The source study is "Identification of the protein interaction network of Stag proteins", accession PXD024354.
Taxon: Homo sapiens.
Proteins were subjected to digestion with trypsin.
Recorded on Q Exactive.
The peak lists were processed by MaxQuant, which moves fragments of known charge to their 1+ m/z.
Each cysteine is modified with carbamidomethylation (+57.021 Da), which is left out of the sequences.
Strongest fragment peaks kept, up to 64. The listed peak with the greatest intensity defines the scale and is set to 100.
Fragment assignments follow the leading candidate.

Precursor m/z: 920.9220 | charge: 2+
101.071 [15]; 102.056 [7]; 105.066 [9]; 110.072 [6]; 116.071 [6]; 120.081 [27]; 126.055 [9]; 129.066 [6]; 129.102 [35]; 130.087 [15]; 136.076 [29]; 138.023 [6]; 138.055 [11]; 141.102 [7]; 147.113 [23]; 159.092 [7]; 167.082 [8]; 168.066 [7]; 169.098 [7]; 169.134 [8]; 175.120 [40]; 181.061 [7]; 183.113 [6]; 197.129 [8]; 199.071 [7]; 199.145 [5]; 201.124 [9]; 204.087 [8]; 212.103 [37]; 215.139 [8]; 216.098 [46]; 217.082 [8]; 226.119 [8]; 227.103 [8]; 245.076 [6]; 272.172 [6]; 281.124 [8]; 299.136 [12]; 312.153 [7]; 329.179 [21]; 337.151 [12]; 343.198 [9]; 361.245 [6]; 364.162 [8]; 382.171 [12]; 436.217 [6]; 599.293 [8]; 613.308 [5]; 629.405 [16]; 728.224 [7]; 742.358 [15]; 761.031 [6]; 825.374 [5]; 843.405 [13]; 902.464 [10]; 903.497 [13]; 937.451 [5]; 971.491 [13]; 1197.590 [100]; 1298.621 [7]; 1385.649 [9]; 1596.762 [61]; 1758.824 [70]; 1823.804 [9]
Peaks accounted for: 175.12 (y1); 613.31 (y4); 742.36 (y5); 843.41 (y6); 971.49 (y7); 1197.59 (y9); 599.29 (y9²⁺); 1298.62 (y10); 1385.65 (y11); 1596.76 (y13); 245.08 (b2); 825.37 (y6-H2O); 217.08 (a2); 281.12 (int PNS-H2O); 299.14 (int PNS); 101.07 (imm(Q)); 102.06 (imm(E)); 120.08 (imm(F)); 136.08 (imm(Y))
Putative peptide: DEPNSTPEKTEQFYR (high, 99%)
Molecular formula: C79H117N21O30; Protein: Ribosomal L1 domain-containing protein 1 (RSL1D1, O76021); Protein positions: 101-115; Protein's organism: Homo sapiens; Order not shown by the fragments: D1-E2, P3-N4, P7-E8, Q12-Y14